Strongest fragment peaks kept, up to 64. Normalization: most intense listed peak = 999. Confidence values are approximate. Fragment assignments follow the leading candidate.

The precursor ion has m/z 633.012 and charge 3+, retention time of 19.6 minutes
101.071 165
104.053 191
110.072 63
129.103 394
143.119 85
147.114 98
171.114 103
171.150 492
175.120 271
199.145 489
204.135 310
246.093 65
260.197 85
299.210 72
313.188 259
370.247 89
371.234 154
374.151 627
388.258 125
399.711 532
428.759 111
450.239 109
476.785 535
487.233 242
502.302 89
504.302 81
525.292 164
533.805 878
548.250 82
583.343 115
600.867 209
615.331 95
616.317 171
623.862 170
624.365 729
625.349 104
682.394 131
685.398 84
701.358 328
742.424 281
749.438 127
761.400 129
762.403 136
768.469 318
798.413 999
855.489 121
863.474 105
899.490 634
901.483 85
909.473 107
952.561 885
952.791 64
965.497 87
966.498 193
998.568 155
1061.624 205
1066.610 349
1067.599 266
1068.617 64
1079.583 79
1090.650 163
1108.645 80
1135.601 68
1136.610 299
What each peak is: 104.053 [imm. M]; 129.103 [y1-H2O]; 143.119 [a2]; 147.114 [y1]; 171.114 [b2]; 204.135 [y2]; 371.234 [int KEI]; 399.711 [y7++]; 450.239 [y8++]; 701.358 [y6]; 768.469 [b8]; 798.413 [y7]; 899.490 [b9]; 998.568 [b10]
Match: VAGVKEIAMVTPPDREGK
ID confidence: fairly high
Chemical formula: C82H141N23O26S
Monoisotopic mass: 1896.0139 Da
Share of listed intensity explained: 29%
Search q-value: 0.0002
From protein: Histidinol dehydrogenase (hisD, A0A1M6IUS5)
Location: 147-164
Order not fixed by the main ion series: V1-A2, G3-A8, P13-E16

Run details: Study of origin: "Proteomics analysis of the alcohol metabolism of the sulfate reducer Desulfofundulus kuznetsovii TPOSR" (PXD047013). Origin (species): Desulfofundulus sp. TPOSR. The enzyme used for digestion was trypsin. MS instrument: Orbitrap Exploris 480 | fragmentation: HCD.